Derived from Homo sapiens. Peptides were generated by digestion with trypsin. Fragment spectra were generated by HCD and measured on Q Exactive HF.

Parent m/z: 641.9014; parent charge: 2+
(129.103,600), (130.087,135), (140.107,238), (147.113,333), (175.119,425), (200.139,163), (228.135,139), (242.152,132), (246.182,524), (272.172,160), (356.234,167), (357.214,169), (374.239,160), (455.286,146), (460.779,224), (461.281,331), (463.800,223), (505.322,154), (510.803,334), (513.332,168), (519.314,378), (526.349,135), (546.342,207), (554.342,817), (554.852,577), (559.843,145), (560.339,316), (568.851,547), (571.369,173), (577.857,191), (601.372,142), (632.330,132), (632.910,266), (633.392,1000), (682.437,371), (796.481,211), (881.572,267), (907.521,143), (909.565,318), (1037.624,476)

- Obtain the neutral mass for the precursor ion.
  1281.788 Da, calculated as (m/z − 1.00728) × 2.

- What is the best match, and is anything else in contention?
  1) RVNALKNLQVK (99%)

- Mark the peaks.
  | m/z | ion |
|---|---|
| 129.103 | y1-H2O |
| 130.087 | y1-NH3 |
| 147.113 | y1 |
| 200.139 | int(NL-CO) |
| 228.135 | int(NL) |
| 242.152 | int(LQ) |
| 246.182 | y2 |
| 357.214 | y3-NH3 |
| 374.239 | y3 |
| 455.286 | b8 2+ |
| 510.803 | b9-NH3 2+ |
| 519.314 | b9 2+ |
| 526.349 | a5 |
| 554.342 | b5 |
| 559.843 | b10-H2O 2+ |
| 560.339 | b10-NH3 2+ |
| 568.851 | b10 2+ |
| 601.372 | y5 |
| 633.392 | p-NH3 2+ |
| 682.437 | b6 |
| 796.481 | b7 |
| 881.572 | a8 |
| 909.565 | b8 |
| 1037.624 | b9 |

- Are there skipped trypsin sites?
  Uncut after R1 and K6; total 2.

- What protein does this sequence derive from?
  Nucleosome assembly protein 1-like 1 (NAP1L1, P55209), residues 77 to 87.

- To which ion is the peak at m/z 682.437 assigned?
  Peak at m/z 682.437, assigned b6: the first 6 residues (RVNALK), charge 1+.

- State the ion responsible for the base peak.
  The ion observed at m/z 633.392 is p-NH3 2+. It represents the whole peptide after loss of ammonia.